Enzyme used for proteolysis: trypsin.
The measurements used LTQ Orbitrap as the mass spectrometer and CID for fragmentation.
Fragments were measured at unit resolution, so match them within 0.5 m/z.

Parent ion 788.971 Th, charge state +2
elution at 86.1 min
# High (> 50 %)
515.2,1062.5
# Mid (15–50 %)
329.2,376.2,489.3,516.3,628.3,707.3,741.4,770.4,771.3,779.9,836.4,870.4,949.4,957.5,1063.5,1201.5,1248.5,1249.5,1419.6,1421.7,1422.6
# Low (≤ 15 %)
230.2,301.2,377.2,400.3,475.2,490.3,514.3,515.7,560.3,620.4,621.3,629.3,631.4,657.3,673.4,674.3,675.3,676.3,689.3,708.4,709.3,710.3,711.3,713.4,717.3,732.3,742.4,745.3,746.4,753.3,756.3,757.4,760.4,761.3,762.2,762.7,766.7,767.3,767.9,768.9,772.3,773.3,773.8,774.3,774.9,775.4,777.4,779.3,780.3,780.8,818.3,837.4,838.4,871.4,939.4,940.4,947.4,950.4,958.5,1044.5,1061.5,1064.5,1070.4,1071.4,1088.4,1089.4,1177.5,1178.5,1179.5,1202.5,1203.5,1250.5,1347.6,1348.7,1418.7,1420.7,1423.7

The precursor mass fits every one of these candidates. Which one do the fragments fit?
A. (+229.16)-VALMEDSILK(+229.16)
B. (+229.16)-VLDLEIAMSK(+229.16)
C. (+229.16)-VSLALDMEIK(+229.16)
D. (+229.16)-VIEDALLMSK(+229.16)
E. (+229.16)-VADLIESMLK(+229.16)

Option E, (+229.16)-VADLIESMLK(+229.16). Looking at matched b and y ions, we get 11 for A, 4 for B, 7 for C, 7 for D and 19 for E.

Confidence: firm
Interpreted peaks: 301.2 [a1]; 329.2 [b1]; 376.2 [y1]; 377.2 [y1 13C]; 400.3 [b2]; 475.2 [y6++]; 489.3 [y2]; 490.3 [y2 13C]; 515.2 [b3]; 620.4 [y3]; 621.3 [y3 13C]; 628.3 [b4]; 629.3 [b4 13C]; 689.3 [y4-H2O]; 707.3 [y4]; 708.4 [y4 13C]; 713.4 [a5]; 741.4 [b5]; 742.4 [b5 13C]; 779.9 [parent-H2O++]; 818.3 [y5-H2O]; 836.4 [y5]; 837.4 [y5 13C]; 870.4 [b6]; 871.4 [b6 13C]; 939.4 [b7-H2O]; 949.4 [y6]; 950.4 [y6 13C]; 957.5 [b7]; 958.5 [b7 13C]; 1044.5 [y7-H2O]; 1062.5 [y7]; 1063.5 [y7 13C]; 1070.4 [b8-H2O]; 1071.4 [b8-H2O 13C]; 1088.4 [b8]; 1089.4 [b8 13C]; 1177.5 [y8]; 1178.5 [y8 13C]; 1201.5 [b9]; 1202.5 [b9 13C]; 1248.5 [y9]; 1249.5 [y9 13C]